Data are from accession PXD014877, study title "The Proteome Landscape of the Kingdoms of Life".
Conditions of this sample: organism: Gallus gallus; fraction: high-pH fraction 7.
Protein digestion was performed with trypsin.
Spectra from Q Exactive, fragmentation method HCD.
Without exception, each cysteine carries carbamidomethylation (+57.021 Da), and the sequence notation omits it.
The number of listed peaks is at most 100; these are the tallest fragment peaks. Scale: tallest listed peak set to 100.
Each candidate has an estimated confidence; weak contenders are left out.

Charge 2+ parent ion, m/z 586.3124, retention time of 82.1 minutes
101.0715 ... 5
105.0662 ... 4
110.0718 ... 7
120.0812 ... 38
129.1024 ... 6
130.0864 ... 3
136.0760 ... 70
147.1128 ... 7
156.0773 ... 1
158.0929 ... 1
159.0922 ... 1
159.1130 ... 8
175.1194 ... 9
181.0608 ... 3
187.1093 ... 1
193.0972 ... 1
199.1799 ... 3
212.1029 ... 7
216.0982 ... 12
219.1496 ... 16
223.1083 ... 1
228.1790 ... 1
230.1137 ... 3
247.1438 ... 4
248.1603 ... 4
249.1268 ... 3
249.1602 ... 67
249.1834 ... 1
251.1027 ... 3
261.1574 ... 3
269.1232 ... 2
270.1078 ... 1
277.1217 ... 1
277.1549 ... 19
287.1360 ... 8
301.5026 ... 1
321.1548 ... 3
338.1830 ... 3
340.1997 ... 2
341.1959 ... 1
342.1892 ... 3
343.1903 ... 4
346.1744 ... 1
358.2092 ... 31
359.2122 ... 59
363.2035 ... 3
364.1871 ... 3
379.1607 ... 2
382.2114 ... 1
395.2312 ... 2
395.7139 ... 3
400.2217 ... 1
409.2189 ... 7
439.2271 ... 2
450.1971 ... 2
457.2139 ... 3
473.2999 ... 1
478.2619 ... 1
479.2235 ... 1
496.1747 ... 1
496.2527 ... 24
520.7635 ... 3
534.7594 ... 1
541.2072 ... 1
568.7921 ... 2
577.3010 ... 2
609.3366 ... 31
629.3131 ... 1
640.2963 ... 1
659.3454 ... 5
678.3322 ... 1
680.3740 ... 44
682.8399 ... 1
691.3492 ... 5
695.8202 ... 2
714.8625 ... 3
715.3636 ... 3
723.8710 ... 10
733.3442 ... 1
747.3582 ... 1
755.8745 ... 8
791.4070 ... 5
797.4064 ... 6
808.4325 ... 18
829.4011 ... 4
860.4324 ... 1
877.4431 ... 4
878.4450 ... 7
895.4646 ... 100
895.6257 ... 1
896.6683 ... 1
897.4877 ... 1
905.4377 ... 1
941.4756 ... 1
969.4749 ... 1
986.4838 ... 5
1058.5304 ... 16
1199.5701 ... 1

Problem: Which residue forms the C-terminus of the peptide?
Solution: Arginine, written R.

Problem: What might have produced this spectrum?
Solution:
  LYSQALSAYR | 90%

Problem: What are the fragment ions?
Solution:
* 101.0715 = immonium Q
* 136.0760 = immonium Y
* 158.0929 = y1-NH3
* 175.1194 = y1
* 216.0982 = int. SQ
* 223.1083 = int. YS-CO
* 249.1602 = a2
* 251.1027 = int. YS
* 269.1232 = int. SQA-H2O
* 277.1549 = b2
* 287.1360 = int. SQA
* 321.1548 = y2-NH3
* 338.1830 = y2
* 346.1744 = b3-H2O
* 364.1871 = b3
* 379.1607 = int. YSQ
* 395.7139 = y7-H2O(2+)
* 400.2217 = int. SQAL
* 409.2189 = y3
* 439.2271 = y8-H2O(2+)
* 450.1971 = int. YSQA
* 479.2235 = y4-NH3
* 496.2527 = y4
* 520.7635 = y9-H2O(2+)
* 577.3010 = prec-H2O(2+)
* 609.3366 = y5
* 659.3454 = b6-NH3
* 680.3740 = y6
* 791.4070 = y7-NH3
* 808.4325 = y7
* 878.4450 = y8-NH3
* 895.4646 = y8
* 1058.5304 = y9

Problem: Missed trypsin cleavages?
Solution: Missed sites: 0.